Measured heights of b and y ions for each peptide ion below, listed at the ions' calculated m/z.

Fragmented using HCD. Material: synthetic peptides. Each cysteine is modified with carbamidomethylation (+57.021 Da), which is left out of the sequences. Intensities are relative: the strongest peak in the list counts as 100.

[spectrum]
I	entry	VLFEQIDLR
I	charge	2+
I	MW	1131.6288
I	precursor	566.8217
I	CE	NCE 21
M/Z	Relative (%)	ion
920.484	100	y7
460.745	63	y7++
213.160	54	b2
773.415	29	y6
644.373	24	y5
516.314	16	y4
517.287	14	y8++
403.230	12	y3
360.228	11	b3
489.271	8	b4
288.203	7	y2
617.329	5	b5
1033.568	5	y8
730.413	4	b6
845.440	4	b7
175.119	3	y1
958.524	2	b8
322.690	1	y5++
387.211	1	y6++

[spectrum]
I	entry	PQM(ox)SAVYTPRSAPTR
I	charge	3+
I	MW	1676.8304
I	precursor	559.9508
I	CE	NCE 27
M/Z	Relative (%)	ion
726.867	100	y13++
653.349	55	y12++
226.119	48	b2
790.896	27	y14++
574.315	22	y10++
524.780	17	y9++
609.833	15	y11++
373.154	12	b3
443.249	5	y8++
175.119	5	y1
630.292	3	b6
392.725	3	y7++
460.186	2	b4
531.223	2	b5
752.367	2	b14++
793.355	2	b7
531.289	1	y5
701.843	1	b13++
444.257	1	y4

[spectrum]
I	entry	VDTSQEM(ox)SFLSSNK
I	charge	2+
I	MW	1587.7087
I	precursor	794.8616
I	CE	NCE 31
M/Z	Relative (%)	ion
435.220	100	y4
1058.482	62	y9
215.103	57	b2
782.404	54	y7
548.304	51	y5
348.188	48	y3
929.440	36	y8
1273.573	28	y11
261.156	26	y2
316.150	24	b3
695.372	23	y6
1186.541	21	y10
147.113	16	y1
1374.621	10	y12
1489.647	9	y13
593.774	8	y10++
687.814	7	y12++
1041.419	5	b9
637.290	4	y11++
660.284	3	b6
531.241	3	b5
1154.503	3	b10

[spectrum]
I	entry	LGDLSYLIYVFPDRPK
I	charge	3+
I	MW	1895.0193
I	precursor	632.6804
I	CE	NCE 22
M/Z	Relative (%)	ion
891.975	100	y15++
863.464	60	y14++
749.409	31	y12++
171.113	21	b2
286.140	14	b3
805.951	14	y13++
612.346	12	y5
705.893	9	y11++
759.415	8	y6
858.483	5	y7
511.277	4	y8++
399.224	4	b4
875.464	4	b15++
1021.547	4	y8
567.819	4	y9++
1137.619	3	b10
258.150	3	y4++
1038.551	3	b9
306.677	3	y5++
762.403	3	b7

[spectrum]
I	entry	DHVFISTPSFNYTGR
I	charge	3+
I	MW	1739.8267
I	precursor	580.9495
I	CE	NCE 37
M/Z	Relative (%)	ion
352.162	100	b3
253.093	80	b2
499.230	65	b4
610.294	50	y5
844.395	47	y7
757.363	38	y6
496.251	33	y4
941.448	32	y8
612.314	30	b5
175.119	25	y1
333.188	23	y3
471.227	18	y8++
232.140	9	y2
699.346	6	b6
250.119	4	b4++
800.394	3	b7

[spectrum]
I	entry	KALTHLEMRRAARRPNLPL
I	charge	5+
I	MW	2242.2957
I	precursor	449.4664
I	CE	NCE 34
M/Z	Relative (%)	ion
644.367	100	y16+++
512.296	48	b13+++
610.685	42	y15+++
564.998	40	y14+++
229.155	37	y2
484.289	37	y12+++
527.304	27	y13+++
596.681	16	b15+++
682.062	13	y17+++
132.102	10	y1
551.330	8	b5
504.309	3	y9++
388.576	3	y10+++
200.139	2	b2
342.239	2	y3

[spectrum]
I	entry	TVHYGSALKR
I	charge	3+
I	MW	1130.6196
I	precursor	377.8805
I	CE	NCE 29
M/Z	Relative (%)	ion
466.259	100	y8++
631.389	31	y6
397.730	26	y7++
794.452	23	y7
416.298	15	y3
303.214	15	y2
175.119	13	y1
338.182	8	b3
201.123	8	b2
316.198	6	y6++
487.335	6	y4
208.653	5	y3++
574.367	5	y5
515.793	5	y9++
287.687	3	y5++
244.171	3	y4++
645.299	3	b6
716.336	2	b7
558.267	1	b5
501.246	1	b4
279.637	1	b5++

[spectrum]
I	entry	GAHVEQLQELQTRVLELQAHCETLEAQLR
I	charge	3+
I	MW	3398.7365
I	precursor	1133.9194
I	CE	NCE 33
M/Z	Relative (%)	ion
266.125	100	b3
365.193	37	b4
1568.785	35	y13
494.236	19	b5
1518.283	19	y25++
1119.546	18	y9
175.119	17	y1
735.378	16	b7
1333.190	14	y22++
622.294	14	b6
487.299	14	y4
1256.605	14	y10
1334.670	13	b12
1389.732	11	y23++
1072.577	10	b19++
1327.642	10	y11
959.516	7	y8
628.806	6	y10++
1105.564	6	b10
784.896	6	y13++
795.423	5	b14++

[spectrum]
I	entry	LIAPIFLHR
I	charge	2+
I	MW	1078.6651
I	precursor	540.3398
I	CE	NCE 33
M/Z	Relative (%)	ion
782.467	100	y6
853.504	86	y7
391.737	55	y6++
572.330	52	y4
227.175	52	b2
685.414	26	y5
427.256	26	y7++
175.119	15	y1
425.262	13	y3
298.213	8	b3
966.588	7	y8
312.178	6	y2
343.211	4	y5++